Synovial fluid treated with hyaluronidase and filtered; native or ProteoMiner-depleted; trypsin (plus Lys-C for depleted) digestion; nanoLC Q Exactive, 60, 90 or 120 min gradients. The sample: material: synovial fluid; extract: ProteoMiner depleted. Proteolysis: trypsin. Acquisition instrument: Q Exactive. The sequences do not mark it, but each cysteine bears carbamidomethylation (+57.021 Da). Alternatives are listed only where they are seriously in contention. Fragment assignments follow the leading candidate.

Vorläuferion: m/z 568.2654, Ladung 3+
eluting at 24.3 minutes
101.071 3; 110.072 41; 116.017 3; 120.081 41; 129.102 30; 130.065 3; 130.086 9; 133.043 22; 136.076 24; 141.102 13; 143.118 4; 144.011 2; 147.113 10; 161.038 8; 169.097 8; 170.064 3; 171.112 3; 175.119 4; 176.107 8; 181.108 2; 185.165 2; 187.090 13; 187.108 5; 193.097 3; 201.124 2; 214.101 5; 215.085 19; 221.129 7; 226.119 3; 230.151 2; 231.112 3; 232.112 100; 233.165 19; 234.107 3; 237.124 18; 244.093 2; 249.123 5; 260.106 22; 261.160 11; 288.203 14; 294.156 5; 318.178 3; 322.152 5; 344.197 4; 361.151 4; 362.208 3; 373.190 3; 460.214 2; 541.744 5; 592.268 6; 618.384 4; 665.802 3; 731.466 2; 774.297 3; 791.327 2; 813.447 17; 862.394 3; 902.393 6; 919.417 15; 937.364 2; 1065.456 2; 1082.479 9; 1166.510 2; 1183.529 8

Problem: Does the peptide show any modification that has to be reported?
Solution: No reportable modification.

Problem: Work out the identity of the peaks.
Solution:
147.113: y1 +K
318.178: y3 +GN
862.394: y8
919.417: y9 +G
460.214: y9++
1082.479: y10 +Y
541.744: y10++
1183.529: y11 +T
592.268: y11++
665.802: y12++ +F
260.106: b2 +CV
373.190: b3 +L
129.102: y1-H2O
130.086: y1-NH3
902.393: y9-NH3
1065.456: y10-NH3
1166.510: y11-NH3
133.043: a1
232.112: a2
221.129: int FT-CO
231.112: int FT-H2O
233.165: int LF-CO
249.123: int FT
261.160: int LF
344.197: int LFT-H2O
362.208: int LFT
120.081: imm. F
136.076: imm. Y

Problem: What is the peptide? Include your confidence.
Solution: CVLFTYGGCRGNGNK (near certain, 99%)

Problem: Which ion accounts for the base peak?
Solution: The m/z 232.112 peak is a2, meaning the first 2 residues (CV), charge 1+, minus CO.